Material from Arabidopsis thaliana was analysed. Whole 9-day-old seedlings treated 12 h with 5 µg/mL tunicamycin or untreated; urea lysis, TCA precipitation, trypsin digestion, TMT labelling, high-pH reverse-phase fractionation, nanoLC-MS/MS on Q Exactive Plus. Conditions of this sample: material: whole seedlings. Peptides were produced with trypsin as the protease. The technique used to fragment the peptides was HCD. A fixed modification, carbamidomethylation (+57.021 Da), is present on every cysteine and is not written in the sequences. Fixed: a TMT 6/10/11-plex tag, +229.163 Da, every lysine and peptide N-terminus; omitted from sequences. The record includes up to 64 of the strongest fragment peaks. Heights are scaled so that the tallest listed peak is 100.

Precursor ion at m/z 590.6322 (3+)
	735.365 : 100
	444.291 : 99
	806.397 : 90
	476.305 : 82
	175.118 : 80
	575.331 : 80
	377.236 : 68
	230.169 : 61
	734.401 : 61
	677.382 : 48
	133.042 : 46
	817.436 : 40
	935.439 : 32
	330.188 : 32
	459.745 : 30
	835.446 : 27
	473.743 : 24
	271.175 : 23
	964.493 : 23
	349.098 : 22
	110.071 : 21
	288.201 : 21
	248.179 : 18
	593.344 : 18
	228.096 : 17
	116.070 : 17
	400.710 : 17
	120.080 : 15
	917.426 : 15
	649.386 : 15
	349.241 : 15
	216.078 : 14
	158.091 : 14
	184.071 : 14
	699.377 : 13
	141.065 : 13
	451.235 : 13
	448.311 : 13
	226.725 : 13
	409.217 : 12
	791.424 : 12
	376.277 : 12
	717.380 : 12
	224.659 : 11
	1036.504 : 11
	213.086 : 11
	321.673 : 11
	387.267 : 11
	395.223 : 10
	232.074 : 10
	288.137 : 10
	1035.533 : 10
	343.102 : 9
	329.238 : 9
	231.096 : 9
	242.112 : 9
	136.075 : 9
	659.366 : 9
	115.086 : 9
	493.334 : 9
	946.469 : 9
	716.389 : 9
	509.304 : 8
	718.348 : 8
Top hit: FVNSGTEACMGVLR, 0.99
Elemental formula: C72[13C]4H125N20[15N]O23S2 | Theoretical neutral mass: 1768.8803 Da | Backbone bonds with an ion: 12 of 13 | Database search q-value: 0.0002 | Order taken from the database: N3-S4
Ions assigned:
175.118  y1
288.201  y2
387.267  y3
444.291  y4
575.331  y5
735.365  y6
806.397  y7
935.439  y8
377.236  b1
476.305  b2
677.382  b4
734.401  b5
835.446  b6
964.493  b7
1035.533  b8
158.091  y1-NH3
271.175  y2-NH3
917.426  y8-H2O
659.366  b4-H2O
716.389  b5-H2O
717.380  b5-NH3
817.436  b6-H2O
946.469  b7-H2O
349.241  a1
448.311  a2
649.386  a4
213.086  internal TE-H2O
231.096  internal TE
232.074  internal AC
288.137  internal MGV
349.098  internal CMG
120.080  Imm-F
133.042  Imm-C(cam)
230.169  cleaved tag